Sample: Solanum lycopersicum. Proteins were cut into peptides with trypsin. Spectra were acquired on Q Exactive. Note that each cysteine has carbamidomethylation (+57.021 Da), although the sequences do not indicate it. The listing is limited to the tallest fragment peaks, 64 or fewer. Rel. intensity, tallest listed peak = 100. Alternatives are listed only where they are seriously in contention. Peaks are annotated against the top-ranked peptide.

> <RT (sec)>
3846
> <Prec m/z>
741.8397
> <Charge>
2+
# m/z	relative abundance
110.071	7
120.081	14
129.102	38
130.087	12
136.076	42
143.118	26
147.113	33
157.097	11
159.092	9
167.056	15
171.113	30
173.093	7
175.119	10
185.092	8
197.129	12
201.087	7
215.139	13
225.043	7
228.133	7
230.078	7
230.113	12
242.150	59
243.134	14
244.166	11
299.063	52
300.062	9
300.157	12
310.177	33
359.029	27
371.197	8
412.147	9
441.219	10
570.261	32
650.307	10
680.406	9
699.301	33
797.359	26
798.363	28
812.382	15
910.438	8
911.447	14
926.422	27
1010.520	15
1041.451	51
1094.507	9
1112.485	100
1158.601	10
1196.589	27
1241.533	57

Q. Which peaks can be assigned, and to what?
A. y1 = 147.113, y2 = 310.177, y3 = 441.219, y4 = 570.261, y5 = 699.301, y6 = 812.382, y7 = 926.422, y8 = 1041.451, y9 = 1112.485, y10 = 1241.533, b3 = 242.150, b4 = 371.197, y1-H2O = 129.102, y1-NH3 = 130.087, internal-GL-CO = 143.118, internal-GL = 171.113, internal-EA-CO = 173.093, internal-EA = 201.087, internal-LE-CO = 215.139, internal-NL = 228.133, internal-DN = 230.078, internal-LE = 243.134, internal-GLE = 300.157, immonium Y = 136.076

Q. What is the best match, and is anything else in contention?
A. AGLEADNLEEMYK
Reliability: 99%

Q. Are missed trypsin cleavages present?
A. None.